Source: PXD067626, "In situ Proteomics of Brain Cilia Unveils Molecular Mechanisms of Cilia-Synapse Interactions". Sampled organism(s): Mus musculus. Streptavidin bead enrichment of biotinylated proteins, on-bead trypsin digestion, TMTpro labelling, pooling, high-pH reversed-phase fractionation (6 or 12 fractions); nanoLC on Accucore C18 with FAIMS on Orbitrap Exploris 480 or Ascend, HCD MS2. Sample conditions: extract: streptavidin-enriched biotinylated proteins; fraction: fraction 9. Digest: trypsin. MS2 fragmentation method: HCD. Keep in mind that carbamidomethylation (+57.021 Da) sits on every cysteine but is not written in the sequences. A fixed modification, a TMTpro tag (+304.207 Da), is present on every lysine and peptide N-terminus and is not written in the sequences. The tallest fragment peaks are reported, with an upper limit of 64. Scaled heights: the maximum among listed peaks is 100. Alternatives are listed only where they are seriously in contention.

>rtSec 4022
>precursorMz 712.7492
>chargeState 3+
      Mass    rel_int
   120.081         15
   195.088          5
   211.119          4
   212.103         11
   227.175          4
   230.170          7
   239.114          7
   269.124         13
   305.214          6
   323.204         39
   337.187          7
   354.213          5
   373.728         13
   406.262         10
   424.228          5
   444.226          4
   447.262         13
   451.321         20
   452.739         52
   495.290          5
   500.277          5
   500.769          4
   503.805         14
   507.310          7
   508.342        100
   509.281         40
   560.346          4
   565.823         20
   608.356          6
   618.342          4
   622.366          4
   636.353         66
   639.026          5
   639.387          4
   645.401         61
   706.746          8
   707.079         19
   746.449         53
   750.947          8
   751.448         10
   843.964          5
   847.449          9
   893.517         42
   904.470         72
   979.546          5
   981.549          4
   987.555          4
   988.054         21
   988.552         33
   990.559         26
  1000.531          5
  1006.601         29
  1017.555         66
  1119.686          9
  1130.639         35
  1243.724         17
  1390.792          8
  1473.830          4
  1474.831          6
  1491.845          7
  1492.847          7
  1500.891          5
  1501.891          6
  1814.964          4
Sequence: TTEPNGLILFTHGK (firm, 99%)
PTMs: only the fixed ones | Elemental formula: C85[13C]14H160N20[15N]4O27 | Calculated monoisotopic mass: 2135.2236 Da | Cleavages seen: 12 of 13 | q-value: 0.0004 | Neutral mass: 2135.226 Da
Peak assignments: 508.342 y2 | 904.470 b6 | 1017.555 b7 | 636.353 b3 | 645.401 y3 | 746.449 y4 | 893.517 y5 | 323.204 y3^2 | 1130.639 b8 | 1006.601 y6 | 451.321 y1 | 707.079 precursor-NH3^3 | 1243.724 b9 | 120.081 imm(F) | 503.805 y6^2 | 269.124 internal-PNG | 373.728 y4^2 | 447.262 y5^2 | 212.103 internal-PN | 406.262 b1 | 751.448 y11^2 iso1 | 1119.686 y7 | 847.449 b5 | 750.947 y11^2 | 1390.792 b10 | 706.746 precursor-H2O^3 | 1492.847 b11 iso1 | 239.114 internal-TH | 1491.845 b11 | 507.310 b2 | 305.214 cleaved tag | 1501.891 y11 iso1 | 1474.831 b11-H2O iso1 | 608.356 a3 | 195.088 internal-HG | 1500.891 y11 | 495.290 y6-NH3^2 | 1000.531 b7-NH3 | 560.346 y7^2 | 618.342 b3-H2O | 227.175 internal-LI | 1473.830 b11-H2O | 211.119 internal-TH-CO